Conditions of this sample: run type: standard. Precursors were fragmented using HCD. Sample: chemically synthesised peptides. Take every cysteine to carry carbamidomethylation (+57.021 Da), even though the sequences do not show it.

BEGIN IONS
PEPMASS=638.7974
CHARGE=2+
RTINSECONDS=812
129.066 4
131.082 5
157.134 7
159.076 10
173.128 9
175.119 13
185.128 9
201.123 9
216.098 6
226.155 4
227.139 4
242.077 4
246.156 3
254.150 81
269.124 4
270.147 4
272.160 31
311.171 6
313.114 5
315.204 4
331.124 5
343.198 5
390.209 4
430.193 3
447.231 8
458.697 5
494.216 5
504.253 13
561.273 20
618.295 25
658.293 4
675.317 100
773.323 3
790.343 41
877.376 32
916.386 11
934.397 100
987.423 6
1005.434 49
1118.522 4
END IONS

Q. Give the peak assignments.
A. y12 at 934.397; y9 at 675.317; b3-H2O at 254.150; y13 at 1005.434; y10 at 790.343; y11 at 877.376; b3 at 272.160; y8 at 618.295; y7 at 561.273; y6 at 504.253; y1 at 175.119; y12-H2O at 916.386; b2 at 159.076; internal-LA at 185.128; internal-SL-CO at 173.128; internal-SL at 201.123; y5 at 447.231; internal-LA-CO at 157.134; internal-AGS at 216.098; y13-H2O at 987.423; b4 at 343.198; y12-H2O++ at 458.697; a2 at 131.082; y13-H2O++ at 494.216; internal-AGSD at 331.124; internal-AG at 129.066; y4 at 390.209; a4 at 315.204; y14 at 1118.522; y9-NH3 at 658.293; y2 at 246.156; y10-NH3 at 773.323

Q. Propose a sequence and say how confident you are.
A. ASLAGSDGGGGGGSAR
Posterior probability: 99%

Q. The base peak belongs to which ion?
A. m/z 934.397 = y12; the last 12 residues (GSDGGGGGGSAR), charge 1+.

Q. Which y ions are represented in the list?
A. y1, y2, y4, y5, y6, y7, y8, y9, y10, y11, y12, y13 and y14.

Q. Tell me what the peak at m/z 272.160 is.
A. Peak at m/z 272.160, assigned b3: the first 3 residues (ASL), charge 1+.

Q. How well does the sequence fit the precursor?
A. Expected m/z 638.7975; deviation -0.1 ppm.